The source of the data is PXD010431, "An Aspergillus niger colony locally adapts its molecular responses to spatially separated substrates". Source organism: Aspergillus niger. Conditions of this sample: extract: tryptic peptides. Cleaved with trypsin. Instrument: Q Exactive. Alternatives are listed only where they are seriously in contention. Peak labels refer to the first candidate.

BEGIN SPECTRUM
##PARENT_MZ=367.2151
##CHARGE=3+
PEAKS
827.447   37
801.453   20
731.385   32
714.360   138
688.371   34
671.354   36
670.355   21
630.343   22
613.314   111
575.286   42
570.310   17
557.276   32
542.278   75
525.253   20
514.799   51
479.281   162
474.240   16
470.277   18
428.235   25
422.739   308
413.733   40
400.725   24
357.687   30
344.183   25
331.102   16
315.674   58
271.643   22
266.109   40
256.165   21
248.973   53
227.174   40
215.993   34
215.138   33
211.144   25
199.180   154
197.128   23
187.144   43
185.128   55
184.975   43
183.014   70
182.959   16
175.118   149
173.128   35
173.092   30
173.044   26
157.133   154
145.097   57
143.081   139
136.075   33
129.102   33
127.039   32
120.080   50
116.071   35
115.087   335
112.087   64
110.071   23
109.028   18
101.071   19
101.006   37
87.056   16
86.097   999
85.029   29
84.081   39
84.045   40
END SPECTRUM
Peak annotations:
imm L/I	86.097
a2	115.087
y7++	422.739
y8++	479.281
int LL-CO	199.180
int AL-CO	157.133
y1	175.118
b2	143.081
y6-NH3	714.360
y5-NH3	613.314
y4-NH3	542.278
imm R-NH3	112.087
y5++	315.674
int TA-CO	145.097
int AL	185.128
y9++	514.799
int LT-CO	187.144
y7-H2O++	413.733
int LL	227.174
y7-NH3	827.447
int LT	215.138
y6	731.385
int TA	173.092
y6-NH3++	357.687
y3-NH3	428.235
int LT-H2O	197.128
y4-NH3++	271.643
y5	630.343
b3	256.165
y8-H2O++	470.277
imm N	87.056
Best hit: AALLTANNRR (almost certain)
Modifications: none; Chemical formula: C45H82N18O14; Precursor error: -2.1 ppm; Cleavages seen: 6 of 9; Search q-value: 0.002; Order not shown by the fragments: A6-R9